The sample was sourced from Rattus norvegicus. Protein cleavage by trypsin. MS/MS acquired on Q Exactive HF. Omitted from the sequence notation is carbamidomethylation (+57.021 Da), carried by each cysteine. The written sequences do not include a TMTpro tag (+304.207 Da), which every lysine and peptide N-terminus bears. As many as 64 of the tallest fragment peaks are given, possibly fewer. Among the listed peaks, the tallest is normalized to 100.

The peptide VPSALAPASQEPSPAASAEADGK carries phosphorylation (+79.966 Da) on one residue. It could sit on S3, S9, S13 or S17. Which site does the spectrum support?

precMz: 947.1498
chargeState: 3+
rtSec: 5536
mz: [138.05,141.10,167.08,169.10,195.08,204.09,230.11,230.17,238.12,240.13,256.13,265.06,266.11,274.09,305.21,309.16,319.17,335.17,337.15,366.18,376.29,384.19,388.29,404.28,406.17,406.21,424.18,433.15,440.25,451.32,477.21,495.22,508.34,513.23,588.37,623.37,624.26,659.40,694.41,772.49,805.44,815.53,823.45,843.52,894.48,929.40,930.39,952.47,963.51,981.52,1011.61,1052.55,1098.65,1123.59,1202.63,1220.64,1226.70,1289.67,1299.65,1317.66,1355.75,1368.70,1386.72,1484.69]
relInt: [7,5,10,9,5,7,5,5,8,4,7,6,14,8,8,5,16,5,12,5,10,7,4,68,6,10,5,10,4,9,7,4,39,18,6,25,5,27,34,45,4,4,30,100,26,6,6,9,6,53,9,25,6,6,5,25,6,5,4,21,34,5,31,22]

site: S13 | peptide: VPSALAPASQEPS[Phospho]PAASAEADGK. There is a fit between b10 at 1226.70, b11 at 1355.75 and y12 at 1484.69 and S13, and none between b10 at 1226.70, b11 at 1355.75 and y12 at 1484.69 and S9. The assignment to S13 agrees with y7 at 981.52, y8 at 1052.55 and y10 at 1220.64, while the assignment to S17 does not. b5 at 772.49, b6 at 843.52 and b11 at 1355.75: consistent with S13, not with S3.

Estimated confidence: 99%
Fragment assignments: [(843.52, "b6"), (404.28, "b1"), (981.52, "y7"), (772.49, "b5"), (508.34, "y2"), (694.41, "y4"), (1355.75, "b11"), (1386.72, "y12-H3PO4"), (823.45, "y5"), (659.40, "b4"), (894.48, "y6"), (623.37, "y3"), (1220.64, "y10"), (1052.55, "y8"), (1484.69, "y12"), (513.23, "int(PASQE)"), (433.15, "int(PS[Phospho]PA)"), (376.29, "a1"), (451.32, "y1"), (169.10, "int(AP)"), (1011.61, "b8"), (238.12, "int(PSA-H2O)"), (305.21, "tag ion"), (384.19, "int(PASQ)"), (256.13, "int(PSA)"), (265.06, "int(PS[Phospho])"), (1226.70, "b10"), (1123.59, "y9"), (963.51, "y7-H2O"), (588.37, "b3"), (1098.65, "b9"), (1289.67, "y11-H3PO4"), (141.10, "int(AP-CO)"), (230.11, "int(AAS)"), (1202.63, "y10-H2O"), (805.44, "y5-H2O"), (815.53, "a6"), (240.13, "int(APA)"), (440.25, "int(PSALA)")]